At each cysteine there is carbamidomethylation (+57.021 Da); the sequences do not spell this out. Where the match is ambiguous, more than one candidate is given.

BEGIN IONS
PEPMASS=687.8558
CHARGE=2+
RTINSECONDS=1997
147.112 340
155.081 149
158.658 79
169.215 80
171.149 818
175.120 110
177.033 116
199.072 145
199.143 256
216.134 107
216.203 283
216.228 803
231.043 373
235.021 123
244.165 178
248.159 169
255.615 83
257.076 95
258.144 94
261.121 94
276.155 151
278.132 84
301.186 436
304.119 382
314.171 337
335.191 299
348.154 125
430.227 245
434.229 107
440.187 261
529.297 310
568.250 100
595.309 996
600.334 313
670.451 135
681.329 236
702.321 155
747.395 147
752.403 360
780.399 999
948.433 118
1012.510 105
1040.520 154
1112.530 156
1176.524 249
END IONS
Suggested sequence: [-17.0265]-QRGDQLVPYSTK
Match probability: 99%
Competing matches: none found
Modifications: cyclisation to pyroglutamate on the N-terminus | Calculated mass: 1373.6939 Da | Backbone bonds with an ion: 7 of 11 | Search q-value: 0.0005 | Neutral mass: 1373.697 Da
Annotated peaks: 147.112 [y1], 248.159 [y2], 335.191 [y3], 348.154 [int(PYS)], 430.227 [b8-H2O²⁺], 440.187 [b4], 568.250 [b5], 595.309 [y5], 681.329 [b6], 752.403 [a7], 780.399 [b7], 1040.520 [b9]

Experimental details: Species of origin: Bos taurus. The peptides come from proteins digested with trypsin. Setup: Q Exactive HF, HCD.